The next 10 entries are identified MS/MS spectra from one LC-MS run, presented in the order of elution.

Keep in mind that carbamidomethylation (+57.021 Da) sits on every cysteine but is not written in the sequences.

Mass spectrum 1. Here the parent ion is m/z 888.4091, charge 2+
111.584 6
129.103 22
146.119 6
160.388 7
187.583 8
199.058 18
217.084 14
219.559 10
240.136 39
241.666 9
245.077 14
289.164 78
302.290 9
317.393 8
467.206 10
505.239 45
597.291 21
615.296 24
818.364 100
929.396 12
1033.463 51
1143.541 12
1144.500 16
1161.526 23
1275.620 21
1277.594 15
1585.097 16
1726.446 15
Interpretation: DEEKLQSQPTDTDGGR
Chance of being right: 0.90
Modified residues: none; Elemental formula: C70H114N22O32; Monoisotopic mass: 1774.7969 Da; Precursor error: +3.8 ppm; Share of listed intensity explained: 63%; Bond coverage: 6 of 15
Peaks accounted for: {"217.084": "a2", "245.077": "b2", "289.164": "y3", "505.239": "y5", "597.291": "b5-H2O", "615.296": "b5", "818.364": "y8", "929.396": "y9-NH3", "1033.463": "y10", "1144.500": "y11-NH3", "1161.526": "y11"}

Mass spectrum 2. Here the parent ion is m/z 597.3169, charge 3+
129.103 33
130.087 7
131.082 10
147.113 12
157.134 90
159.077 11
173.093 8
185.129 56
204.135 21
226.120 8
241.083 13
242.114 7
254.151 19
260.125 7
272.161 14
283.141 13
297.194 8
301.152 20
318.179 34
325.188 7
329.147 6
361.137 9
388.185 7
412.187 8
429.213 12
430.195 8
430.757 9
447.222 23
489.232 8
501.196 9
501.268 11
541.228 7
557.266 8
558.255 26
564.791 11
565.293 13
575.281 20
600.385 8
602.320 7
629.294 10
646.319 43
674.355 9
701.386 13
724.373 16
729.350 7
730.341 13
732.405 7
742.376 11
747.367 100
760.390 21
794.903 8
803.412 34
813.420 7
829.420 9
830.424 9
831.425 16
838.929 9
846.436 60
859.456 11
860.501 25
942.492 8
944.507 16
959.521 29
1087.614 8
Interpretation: LASATSGDKIVTAQENGK
Chance of being right: 0.99
Modified residues: none; Elemental formula: C74H128N22O29; Monoisotopic mass: 1788.9218 Da; Precursor error: +4.0 ppm; Share of listed intensity explained: 79%; Bond coverage: 14 of 17
Peaks accounted for: {"129.103": "y1-H2O", "130.087": "y1-NH3", "131.082": "int(AS-CO)", "147.113": "y1", "157.134": "a2", "159.077": "int(AS)", "173.093": "int(AT)", "185.129": "b2", "204.135": "y2", "242.114": "int(SAT-H2O)", "254.151": "b3-H2O", "260.125": "int(SAT)", "272.161": "b3", "301.152": "y3-NH3", "318.179": "y3", "325.188": "b4-H2O", "329.147": "int(AQE)", "361.137": "int(TSGD)", "388.185": "int(SGDK)", "429.213": "y4-H2O", "430.195": "y4-NH3", "447.222": "y4", "557.266": "y5-H2O", "558.255": "y5-NH3", "575.281": "y5", "629.294": "y6-NH3", "646.319": "y6", "724.373": "y14 2+", "729.350": "y7-H2O", "730.341": "y7-NH3", "747.367": "y7", "794.903": "y16-NH3 2+", "803.412": "y16 2+", "813.420": "b9-H2O", "830.424": "y17-NH3 2+", "831.425": "b9", "838.929": "y17 2+", "846.436": "y8", "942.492": "y9-NH3", "944.507": "b10", "959.521": "y9", "1087.614": "y10"}

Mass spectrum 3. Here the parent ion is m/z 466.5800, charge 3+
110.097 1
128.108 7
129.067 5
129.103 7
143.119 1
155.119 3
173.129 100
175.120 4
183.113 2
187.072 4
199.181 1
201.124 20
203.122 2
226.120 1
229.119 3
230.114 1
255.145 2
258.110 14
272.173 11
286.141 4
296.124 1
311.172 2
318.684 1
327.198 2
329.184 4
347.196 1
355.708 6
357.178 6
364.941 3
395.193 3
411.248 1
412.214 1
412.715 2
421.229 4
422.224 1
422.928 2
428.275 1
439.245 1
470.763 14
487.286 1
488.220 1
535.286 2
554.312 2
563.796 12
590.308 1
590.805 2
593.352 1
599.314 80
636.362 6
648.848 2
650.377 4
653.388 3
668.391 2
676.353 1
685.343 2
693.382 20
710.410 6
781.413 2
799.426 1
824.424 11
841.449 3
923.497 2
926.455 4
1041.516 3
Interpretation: TVAGEVMGPQRPR
Chance of being right: 0.90
Modified residues: none; Elemental formula: C58H100N20O18S; Monoisotopic mass: 1396.7245 Da; Precursor error: -4.5 ppm; Share of listed intensity explained: 86%; Bond coverage: 10 of 12
Peaks accounted for: {"129.067": "int(AG)", "173.129": "a2", "175.120": "y1", "183.113": "b2-H2O", "187.072": "int(GE)", "201.124": "b2", "226.120": "int(PQ)", "229.119": "int(EV)", "255.145": "y2-NH3", "258.110": "int(AGE)", "272.173": "y2", "286.141": "int(GEV)", "311.172": "b4-H2O", "318.684": "y5-NH3 2+", "327.198": "y5 2+", "329.184": "b4", "347.196": "y6-NH3 2+", "355.708": "y6 2+", "357.178": "int(VAGE)", "411.248": "y3-NH3", "412.715": "y7-NH3 2+", "421.229": "y7 2+", "428.275": "y3", "439.245": "int(GPQR)", "470.763": "y8 2+", "535.286": "y9 2+", "563.796": "b11 2+", "590.308": "y11-H2O 2+", "590.805": "y11-NH3 2+", "599.314": "y11 2+", "636.362": "y5-NH3", "648.848": "y12 2+", "653.388": "y5", "693.382": "y6-NH3", "710.410": "y6", "824.424": "y7-NH3", "841.449": "y7", "923.497": "y8-NH3"}

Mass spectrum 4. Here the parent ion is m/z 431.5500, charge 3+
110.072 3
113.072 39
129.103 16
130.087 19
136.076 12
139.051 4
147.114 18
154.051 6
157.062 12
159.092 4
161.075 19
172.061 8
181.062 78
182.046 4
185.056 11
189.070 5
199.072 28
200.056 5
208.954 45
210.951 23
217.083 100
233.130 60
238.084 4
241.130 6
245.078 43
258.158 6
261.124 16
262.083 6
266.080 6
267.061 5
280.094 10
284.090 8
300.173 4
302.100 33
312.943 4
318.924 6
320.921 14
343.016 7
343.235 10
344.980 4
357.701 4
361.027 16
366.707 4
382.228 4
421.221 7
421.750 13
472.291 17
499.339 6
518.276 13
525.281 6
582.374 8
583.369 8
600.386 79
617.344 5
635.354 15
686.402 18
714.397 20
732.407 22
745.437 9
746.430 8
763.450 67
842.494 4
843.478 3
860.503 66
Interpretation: DEGMPYTRPVK
Chance of being right: 0.99
Modified residues: none; Elemental formula: C56H89N15O18S; Monoisotopic mass: 1291.6231 Da; Precursor error: +3.9 ppm; Share of listed intensity explained: 59%; Bond coverage: 8 of 10
Peaks accounted for: {"129.103": "y1-H2O", "130.087": "y1-NH3", "136.076": "imm(Y)", "147.114": "y1", "161.075": "int(GM-CO)", "189.070": "int(GM)", "217.083": "a2", "233.130": "int(PY-CO)", "245.078": "b2", "258.158": "int(TR)", "261.124": "int(PY)", "284.090": "b3-H2O", "302.100": "b3", "343.235": "y3", "382.228": "y6 2+", "421.221": "int(YTR)", "421.750": "y7-H2O 2+", "499.339": "y4", "518.276": "int(PYTR)", "582.374": "y5-H2O", "600.386": "y5", "714.397": "int(PYTRPV)", "745.437": "y6-H2O", "746.430": "y6-NH3", "763.450": "y6", "842.494": "y7-H2O", "843.478": "y7-NH3", "860.503": "y7"}

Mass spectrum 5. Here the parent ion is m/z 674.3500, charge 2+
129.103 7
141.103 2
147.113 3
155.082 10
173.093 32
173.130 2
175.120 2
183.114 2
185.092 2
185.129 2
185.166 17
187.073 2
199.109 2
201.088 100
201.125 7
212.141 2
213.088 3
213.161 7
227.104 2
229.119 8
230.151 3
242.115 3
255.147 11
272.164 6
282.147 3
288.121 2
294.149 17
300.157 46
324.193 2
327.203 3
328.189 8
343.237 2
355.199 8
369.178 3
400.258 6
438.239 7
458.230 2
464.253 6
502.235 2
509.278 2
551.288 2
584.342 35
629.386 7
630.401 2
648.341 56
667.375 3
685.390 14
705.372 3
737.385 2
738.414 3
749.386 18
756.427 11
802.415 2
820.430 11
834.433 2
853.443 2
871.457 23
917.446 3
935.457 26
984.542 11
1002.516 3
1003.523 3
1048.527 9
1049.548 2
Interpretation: AEVLDATPSGIM[+15.9949]K
Chance of being right: 0.99
Modified residues: oxidation on M12; Elemental formula: C57H98N14O21S; Monoisotopic mass: 1346.6752 Da; Precursor error: +7.6 ppm; Share of listed intensity explained: 86%; Bond coverage: 10 of 12
Peaks accounted for: {"129.103": "y1-H2O", "147.113": "y1", "173.093": "a2", "185.092": "int(PS)", "185.166": "int(VL-CO)", "187.073": "int(DA)", "199.109": "int(TP)", "201.088": "b2", "201.125": "int(EV-CO)", "213.161": "int(VL)", "229.119": "int(EV)", "230.151": "y2-CH4SO", "242.115": "int(PSG)", "272.164": "a3", "282.147": "b3-H2O", "288.121": "int(DAT)", "294.149": "y2", "300.157": "b3", "328.189": "int(VLD)", "343.237": "y3-CH4SO", "355.199": "int(PSGI)", "400.258": "y4-CH4SO", "464.253": "y4", "502.235": "int(PSGIM[+15.9949])", "551.288": "y5", "584.342": "y6-CH4SO", "648.341": "y6", "685.390": "y7-CH4SO", "749.386": "y7", "756.427": "y8-CH4SO", "802.415": "y8-H2O", "820.430": "y8", "871.457": "y9-CH4SO", "917.446": "y9-H2O", "935.457": "y9", "984.542": "y10-CH4SO", "1048.527": "y10"}

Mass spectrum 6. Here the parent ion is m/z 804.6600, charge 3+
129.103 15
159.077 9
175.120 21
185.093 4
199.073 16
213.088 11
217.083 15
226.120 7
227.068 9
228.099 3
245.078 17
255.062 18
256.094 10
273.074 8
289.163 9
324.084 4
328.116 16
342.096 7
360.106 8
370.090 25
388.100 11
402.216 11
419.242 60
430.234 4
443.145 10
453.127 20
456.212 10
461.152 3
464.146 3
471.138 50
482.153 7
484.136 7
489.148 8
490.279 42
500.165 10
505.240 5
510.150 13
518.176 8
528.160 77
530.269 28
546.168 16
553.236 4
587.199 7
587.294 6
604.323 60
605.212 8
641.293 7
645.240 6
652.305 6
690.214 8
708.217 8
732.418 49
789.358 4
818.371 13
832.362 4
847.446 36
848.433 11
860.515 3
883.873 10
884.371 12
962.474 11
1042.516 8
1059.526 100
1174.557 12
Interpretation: DTDTGVCSGTDEDPDDKNAPFR
Chance of being right: 0.90
Modified residues: only the fixed ones; Elemental formula: C96H146N28O43S; Monoisotopic mass: 2410.9819 Da; Precursor error: -9.8 ppm; Share of listed intensity explained: 57%; Bond coverage: 12 of 21
Peaks accounted for: {"159.077": "int(TG)", "175.120": "y1", "185.093": "int(DP-CO)", "199.073": "b2-H2O", "213.088": "int(DP)", "217.083": "b2", "227.068": "int(DE-H2O)", "245.078": "int(DE)", "328.116": "int(DPD)", "342.096": "int(DED-H2O)", "360.106": "int(DED)", "402.216": "y3-NH3", "419.242": "y3", "443.145": "int(DPDD)", "456.212": "int(PDDK)", "461.152": "int(TDED)", "490.279": "y4", "530.269": "y9 2+", "587.294": "y5-NH3", "604.323": "y5", "641.293": "int(PDDKNA)", "652.305": "y11 2+", "732.418": "y6", "832.362": "y15 2+", "847.446": "y7", "962.474": "y8", "1059.526": "y9", "1174.557": "y10"}

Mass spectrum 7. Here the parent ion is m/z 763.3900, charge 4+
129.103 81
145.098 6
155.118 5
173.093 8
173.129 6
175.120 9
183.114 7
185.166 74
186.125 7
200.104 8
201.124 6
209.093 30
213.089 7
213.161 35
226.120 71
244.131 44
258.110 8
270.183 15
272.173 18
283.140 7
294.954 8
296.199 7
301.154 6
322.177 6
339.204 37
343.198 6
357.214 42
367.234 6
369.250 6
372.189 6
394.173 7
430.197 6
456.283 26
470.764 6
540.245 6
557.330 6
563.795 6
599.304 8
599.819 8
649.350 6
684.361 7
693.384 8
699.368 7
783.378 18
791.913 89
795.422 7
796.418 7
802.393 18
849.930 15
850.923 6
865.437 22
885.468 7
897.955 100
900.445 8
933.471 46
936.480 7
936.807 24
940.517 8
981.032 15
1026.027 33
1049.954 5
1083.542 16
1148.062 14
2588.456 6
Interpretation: DKIVTAQEN[+0.9840]GKAPDGQTVAGEVMGPQRPR
Chance of being right: 0.99
Modified residues: deamidation on N9; Elemental formula: C127H212N40O45S; Monoisotopic mass: 3049.5251 Da; Precursor error: +1.9 ppm; Share of listed intensity explained: 71%; Bond coverage: 15 of 28
Peaks accounted for: {"145.098": "int(TA-CO)", "173.093": "int(TA)", "173.129": "int(VT-CO)", "175.120": "y1", "183.114": "int(VT-H2O)", "185.166": "int(IV-CO)", "186.125": "int(GK)", "200.104": "int(AQ)", "201.124": "int(VT)", "213.089": "int(PD)", "213.161": "int(IV)", "226.120": "b2-H2O", "244.131": "b2", "258.110": "int(QE)", "272.173": "y2", "283.140": "int(GPQ)", "301.154": "int(TAQ)", "339.204": "b3-H2O", "357.214": "b3", "372.189": "int(N[+0.9840]GKA)", "430.197": "int(TAQE)", "456.283": "b4", "470.764": "y8 2+", "557.330": "b5", "563.795": "y10 2+", "684.361": "y20 3+", "693.384": "y6-NH3", "699.368": "y13 2+", "791.913": "y15 2+", "885.468": "b8", "897.955": "y17 2+", "933.471": "y18 2+", "936.480": "y27 3+", "936.807": "y27 3+ iso1", "940.517": "y8", "1026.027": "y20 2+", "1083.542": "y21 2+", "1148.062": "y22 2+"}

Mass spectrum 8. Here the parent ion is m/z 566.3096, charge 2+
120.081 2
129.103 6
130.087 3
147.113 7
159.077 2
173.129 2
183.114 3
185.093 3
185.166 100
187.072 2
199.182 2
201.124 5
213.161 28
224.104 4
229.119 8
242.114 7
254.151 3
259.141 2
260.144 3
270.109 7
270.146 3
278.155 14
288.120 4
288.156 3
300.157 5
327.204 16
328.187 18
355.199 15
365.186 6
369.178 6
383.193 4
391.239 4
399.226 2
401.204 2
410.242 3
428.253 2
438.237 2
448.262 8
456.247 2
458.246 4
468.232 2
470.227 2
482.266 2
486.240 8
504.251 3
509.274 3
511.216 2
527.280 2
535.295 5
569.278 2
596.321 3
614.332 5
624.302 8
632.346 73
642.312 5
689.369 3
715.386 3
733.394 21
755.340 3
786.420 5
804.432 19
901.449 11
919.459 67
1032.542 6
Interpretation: VLDATPSGIMK
Chance of being right: 0.99
Modified residues: none; Elemental formula: C49H86N12O16S; Monoisotopic mass: 1130.6005 Da; Precursor error: +3.6 ppm; Share of listed intensity explained: 83%; Bond coverage: 10 of 10
Peaks accounted for: {"129.103": "y1-H2O", "130.087": "y1-NH3", "147.113": "y1", "159.077": "int(DA-CO)", "185.093": "int(PS)", "185.166": "a2", "187.072": "int(DA)", "201.124": "int(LD-CO)", "213.161": "b2", "224.104": "int(PSG-H2O)", "229.119": "int(LD)", "242.114": "int(PSG)", "260.144": "y2-H2O", "270.109": "int(DAT-H2O)", "270.146": "int(ATP)", "278.155": "y2", "288.120": "int(DAT)", "300.157": "int(LDA)", "328.187": "b3", "355.199": "int(PSGI)", "391.239": "y3", "399.226": "b4", "401.204": "int(LDAT)", "448.262": "y4", "482.266": "b5-H2O", "486.240": "int(PSGIM)", "535.295": "y5", "614.332": "y6-H2O", "632.346": "y6", "715.386": "y7-H2O", "733.394": "y7", "786.420": "y8-H2O", "804.432": "y8", "901.449": "y9-H2O", "919.459": "y9", "1032.542": "y10"}

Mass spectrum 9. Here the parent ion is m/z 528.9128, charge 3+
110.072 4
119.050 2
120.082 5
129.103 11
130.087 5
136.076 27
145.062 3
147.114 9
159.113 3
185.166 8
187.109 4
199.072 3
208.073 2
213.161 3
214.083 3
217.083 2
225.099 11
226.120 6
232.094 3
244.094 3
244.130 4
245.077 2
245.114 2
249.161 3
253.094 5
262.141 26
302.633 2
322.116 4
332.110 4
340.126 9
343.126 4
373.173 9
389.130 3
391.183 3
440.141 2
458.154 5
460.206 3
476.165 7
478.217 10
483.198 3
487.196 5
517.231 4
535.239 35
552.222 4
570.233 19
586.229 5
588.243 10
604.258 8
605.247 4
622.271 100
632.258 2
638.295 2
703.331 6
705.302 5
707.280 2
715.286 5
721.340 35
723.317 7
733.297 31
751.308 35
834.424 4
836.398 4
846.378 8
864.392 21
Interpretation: SHDFTYLVSGSEDK
Chance of being right: 0.99
Modified residues: none; Elemental formula: C69H101N17O26; Monoisotopic mass: 1583.7104 Da; Precursor error: +3.9 ppm; Share of listed intensity explained: 90%; Bond coverage: 12 of 13
Peaks accounted for: {"110.072": "imm(H)", "120.082": "imm(F)", "129.103": "y1-H2O", "130.087": "y1-NH3", "136.076": "imm(Y)", "145.062": "int(SG)", "147.114": "y1", "159.113": "int(VS-CO)", "185.166": "int(LV-CO)", "187.109": "int(VS)", "199.072": "int(SE-H2O)", "213.161": "int(LV)", "214.083": "int(SGS-H2O)", "217.083": "int(SE)", "225.099": "b2", "232.094": "int(SGS)", "244.130": "y2-H2O", "245.077": "int(ED)", "245.114": "y2-NH3", "253.094": "int(HD)", "262.141": "y2", "302.633": "y6-H2O 2+", "322.116": "b3-H2O", "332.110": "int(SED)", "340.126": "b3", "373.173": "y3-H2O", "389.130": "int(GSED)", "391.183": "y3", "460.206": "y4-H2O", "478.217": "y4", "487.196": "b4", "517.231": "y5-H2O", "535.239": "y5", "570.233": "b5-H2O", "588.243": "b5", "604.258": "y6-H2O", "605.247": "y6-NH3", "622.271": "y6", "703.331": "y7-H2O", "721.340": "y7", "723.317": "a6", "733.297": "b6-H2O", "751.308": "b6", "834.424": "y8", "836.398": "a7", "846.378": "b7-H2O", "864.392": "b7"}

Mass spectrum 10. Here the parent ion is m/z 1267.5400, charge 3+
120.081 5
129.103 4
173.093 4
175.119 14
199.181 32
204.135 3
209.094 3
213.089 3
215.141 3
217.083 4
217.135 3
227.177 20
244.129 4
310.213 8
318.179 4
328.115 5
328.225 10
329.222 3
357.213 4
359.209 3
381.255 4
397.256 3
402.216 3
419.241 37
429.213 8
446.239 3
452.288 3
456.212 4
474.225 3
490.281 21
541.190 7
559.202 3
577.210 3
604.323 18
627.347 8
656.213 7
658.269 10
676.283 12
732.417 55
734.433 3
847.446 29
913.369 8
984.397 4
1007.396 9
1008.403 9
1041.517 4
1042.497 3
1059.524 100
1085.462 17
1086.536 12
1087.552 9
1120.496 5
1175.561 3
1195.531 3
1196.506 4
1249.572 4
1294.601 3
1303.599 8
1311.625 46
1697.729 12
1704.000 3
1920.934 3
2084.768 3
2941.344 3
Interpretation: SPSPSQESLSSSKSDTDTGVCSGTDEDPDDKNAPFR
Chance of being right: 0.90
Modified residues: only the fixed ones; Elemental formula: C152H238N44O68S; Monoisotopic mass: 3799.6239 Da; Precursor error: -6.8 ppm; Share of listed intensity explained: 49%; Bond coverage: 9 of 35
Peaks accounted for: {"120.081": "imm(F)", "175.119": "y1", "213.089": "int(DP)", "217.083": "int(ES)", "244.129": "a3", "328.115": "int(DPD)", "402.216": "y3-NH3", "419.241": "y3", "429.213": "int(DKNA)", "456.212": "b5", "490.281": "y4", "604.323": "y5", "732.417": "y6", "847.446": "y7", "1041.517": "y9-H2O", "1042.497": "y9-NH3", "1059.524": "y9", "1303.599": "y11"}

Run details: The sample was prepared from Homo sapiens. Peptides were fragmented with HCD.